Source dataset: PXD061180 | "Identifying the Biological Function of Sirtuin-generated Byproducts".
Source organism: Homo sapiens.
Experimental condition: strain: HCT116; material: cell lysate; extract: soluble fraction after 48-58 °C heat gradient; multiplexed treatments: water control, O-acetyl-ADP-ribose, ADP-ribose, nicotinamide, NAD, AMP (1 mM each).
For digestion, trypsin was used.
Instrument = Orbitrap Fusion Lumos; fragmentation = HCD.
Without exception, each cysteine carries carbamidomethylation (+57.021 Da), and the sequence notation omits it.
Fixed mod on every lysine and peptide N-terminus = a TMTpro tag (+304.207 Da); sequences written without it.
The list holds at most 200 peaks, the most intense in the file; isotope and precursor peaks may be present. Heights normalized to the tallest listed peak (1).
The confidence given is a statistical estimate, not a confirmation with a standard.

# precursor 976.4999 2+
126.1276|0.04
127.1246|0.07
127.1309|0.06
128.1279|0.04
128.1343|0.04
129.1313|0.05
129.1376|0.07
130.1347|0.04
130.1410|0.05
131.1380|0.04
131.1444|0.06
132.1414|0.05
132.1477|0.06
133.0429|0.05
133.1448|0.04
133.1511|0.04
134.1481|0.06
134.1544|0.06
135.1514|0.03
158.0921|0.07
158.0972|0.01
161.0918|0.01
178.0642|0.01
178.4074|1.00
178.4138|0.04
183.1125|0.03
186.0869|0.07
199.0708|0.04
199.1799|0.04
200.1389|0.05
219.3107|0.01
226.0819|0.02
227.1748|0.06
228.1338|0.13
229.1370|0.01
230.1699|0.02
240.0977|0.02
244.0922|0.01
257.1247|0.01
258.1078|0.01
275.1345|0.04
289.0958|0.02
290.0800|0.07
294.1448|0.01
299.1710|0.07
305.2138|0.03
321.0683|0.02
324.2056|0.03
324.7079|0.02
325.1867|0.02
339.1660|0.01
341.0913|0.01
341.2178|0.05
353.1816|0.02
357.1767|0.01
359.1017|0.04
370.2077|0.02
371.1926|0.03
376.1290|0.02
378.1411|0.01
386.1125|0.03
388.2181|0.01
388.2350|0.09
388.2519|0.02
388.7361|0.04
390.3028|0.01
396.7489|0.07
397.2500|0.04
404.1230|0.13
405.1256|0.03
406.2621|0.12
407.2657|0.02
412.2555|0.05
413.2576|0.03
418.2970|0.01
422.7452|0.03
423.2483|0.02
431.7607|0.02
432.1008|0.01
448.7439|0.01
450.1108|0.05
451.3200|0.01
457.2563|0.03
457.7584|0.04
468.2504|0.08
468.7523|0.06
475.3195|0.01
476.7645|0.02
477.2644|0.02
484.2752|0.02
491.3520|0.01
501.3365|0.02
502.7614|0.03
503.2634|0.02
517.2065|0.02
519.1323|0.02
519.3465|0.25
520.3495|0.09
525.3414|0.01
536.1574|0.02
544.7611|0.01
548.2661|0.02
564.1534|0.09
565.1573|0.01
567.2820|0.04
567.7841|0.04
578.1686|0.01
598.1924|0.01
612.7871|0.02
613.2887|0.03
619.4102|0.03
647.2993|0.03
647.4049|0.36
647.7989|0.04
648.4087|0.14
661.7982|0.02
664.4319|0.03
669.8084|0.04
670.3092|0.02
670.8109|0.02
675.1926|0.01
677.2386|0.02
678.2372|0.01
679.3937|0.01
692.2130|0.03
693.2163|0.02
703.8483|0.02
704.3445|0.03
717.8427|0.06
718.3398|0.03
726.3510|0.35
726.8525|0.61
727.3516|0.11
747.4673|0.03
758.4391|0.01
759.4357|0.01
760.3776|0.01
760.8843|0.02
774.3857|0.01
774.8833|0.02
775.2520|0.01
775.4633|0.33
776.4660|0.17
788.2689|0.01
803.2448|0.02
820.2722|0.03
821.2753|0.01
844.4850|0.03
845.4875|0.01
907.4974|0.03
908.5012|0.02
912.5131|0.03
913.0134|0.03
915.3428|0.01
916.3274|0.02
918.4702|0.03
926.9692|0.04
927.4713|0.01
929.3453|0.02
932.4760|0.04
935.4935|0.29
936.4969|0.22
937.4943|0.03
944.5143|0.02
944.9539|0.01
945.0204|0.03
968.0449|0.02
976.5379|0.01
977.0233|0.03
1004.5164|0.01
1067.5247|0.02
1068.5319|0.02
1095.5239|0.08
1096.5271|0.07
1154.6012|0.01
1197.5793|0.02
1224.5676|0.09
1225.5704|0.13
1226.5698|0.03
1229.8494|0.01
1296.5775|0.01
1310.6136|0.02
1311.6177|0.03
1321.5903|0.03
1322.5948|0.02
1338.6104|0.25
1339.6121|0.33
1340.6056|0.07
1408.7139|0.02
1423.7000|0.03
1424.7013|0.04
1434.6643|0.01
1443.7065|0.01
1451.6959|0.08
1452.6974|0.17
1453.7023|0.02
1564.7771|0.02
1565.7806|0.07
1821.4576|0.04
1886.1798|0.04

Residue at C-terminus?
A, alanine.

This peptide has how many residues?
Residues: 14.

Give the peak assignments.
ion	m/z
y2	161.0918
y3	275.1345
y4	388.2181
b1	406.2621
b2	519.3465
b3	647.4049
b4	775.4633
b5	935.4935
b6	1095.5239
b7	1224.5676
b8	1338.6104
b9	1451.6959
b10	1564.7771
y3-H2O	257.1247
y3-NH3	258.1078
y4-H2O	370.2077
y4-NH3	371.1926
y5-NH3	484.2752
b2-H2O	501.3365
b4-NH3	758.4391
b5-NH3	918.4702
b8-NH3	1321.5903
b9-NH3	1434.6643
a2	491.3520
a3	619.4102
a4	747.4673
a5	907.4974
a6	1067.5247
a8	1310.6136
a9	1423.7000
int(LNA)	299.1710
int(ENI-H2O)	339.1660
int(NIL)	341.2178
int(ENI)	357.1767
int(CEN-H2O)	386.1125
int(CEN)	404.1230
int(LLNA)	412.2555
int(CCE-H2O)	432.1008
int(CCE)	450.1108
int(CENI)	517.2065
int(CCEN)	564.1534
int(QCCE)	578.1686
imm C(cam)	133.0429
cleaved tag	305.2138
reporter ion	126.1276
reporter ion	127.1246
reporter ion	127.1309
reporter ion	128.1279
reporter ion	128.1343
reporter ion	129.1313
reporter ion	129.1376
reporter ion	130.1347
reporter ion	130.1410
reporter ion	131.1380
reporter ion	131.1444
reporter ion	132.1414
reporter ion	132.1477
reporter ion	133.1448
reporter ion	133.1511
reporter ion	134.1481
reporter ion	134.1544
reporter ion	135.1514
int(CEN) 13C	405.1256
b1 13C	407.2657
int(LLNA) 13C	413.2576
b2 13C	520.3495
int(CCEN) 13C	565.1573
b3 13C	648.4087
b4-NH3 13C	759.4357
b4 13C	776.4660
a5 13C	908.5012
b5 13C	936.4969
b5 13C2	937.4943
a6 13C	1068.5319
b6 13C	1096.5271
b7 13C	1225.5704
b7 13C2	1226.5698
b8-NH3 13C	1322.5948
b8 13C	1339.6121
b8 13C2	1340.6056
a9 13C	1424.7013

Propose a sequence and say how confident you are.
- TIQQCCENILLNAA [99%]

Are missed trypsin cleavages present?
It has none.

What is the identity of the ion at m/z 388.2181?
The peak at m/z 388.2181 is assigned to y4, which represents the last 4 residues (LNAA), charge 1+.